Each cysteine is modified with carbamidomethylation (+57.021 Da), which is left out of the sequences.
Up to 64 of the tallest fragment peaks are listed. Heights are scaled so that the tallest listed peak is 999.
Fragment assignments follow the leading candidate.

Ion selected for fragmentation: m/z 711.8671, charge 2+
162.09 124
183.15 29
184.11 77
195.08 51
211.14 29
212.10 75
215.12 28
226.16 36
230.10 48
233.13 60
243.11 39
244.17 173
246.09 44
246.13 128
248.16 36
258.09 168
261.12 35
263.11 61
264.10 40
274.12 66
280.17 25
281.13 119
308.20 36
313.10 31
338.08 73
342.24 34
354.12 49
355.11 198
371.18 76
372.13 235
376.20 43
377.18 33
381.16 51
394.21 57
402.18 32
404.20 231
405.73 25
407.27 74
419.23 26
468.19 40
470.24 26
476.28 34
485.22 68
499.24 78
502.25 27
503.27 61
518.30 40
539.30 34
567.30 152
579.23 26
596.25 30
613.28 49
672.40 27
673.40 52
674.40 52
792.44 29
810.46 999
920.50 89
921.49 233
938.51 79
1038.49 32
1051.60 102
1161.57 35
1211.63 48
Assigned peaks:
internal PL-CO: 183.15
a2: 184.11
b2-NH3: 195.08
internal PL: 211.14
b2: 212.10
y2-H2O: 226.16
internal PC-CO: 230.10
y2: 244.17
internal CI-CO: 246.13
internal PC: 258.09
internal CI: 274.12
internal PPL: 308.20
b3-H2O: 354.12
b3-NH3: 355.11
internal PCI: 371.18
b3: 372.13
internal CIQ: 402.18
y3: 404.20
y7 2+: 405.73
internal PPLV: 407.27
b4-NH3: 468.19
internal PLVC: 470.24
b4: 485.22
internal PCIQ: 499.24
y4: 503.27
internal PPLVC: 567.30
b5-NH3: 596.25
b5: 613.28
y7: 810.46
y8-NH3: 921.49
y8: 938.51
y9: 1051.60
y10: 1211.63
Assignment: NPCIQPPLVCPK
ID confidence: 99%
Modified residues: only the fixed ones; Elemental formula: C62H103N17O17S2; Precursor mass error: +2.6 ppm; Share of listed intensity explained: 73%; Cleavages seen: 7 of 11; Order taken from the database: N1-P2, P6-L8, P11-K12

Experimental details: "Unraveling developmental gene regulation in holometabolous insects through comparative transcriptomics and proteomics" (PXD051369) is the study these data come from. This sample is of Bombyx mori origin. Sample conditions: material: whole animal; time: egg, freshly laid (white); stage: egg. Digestion enzyme: trypsin. Tandem mass spectra were obtained on Orbitrap Exploris 480 by means of HCD fragmentation.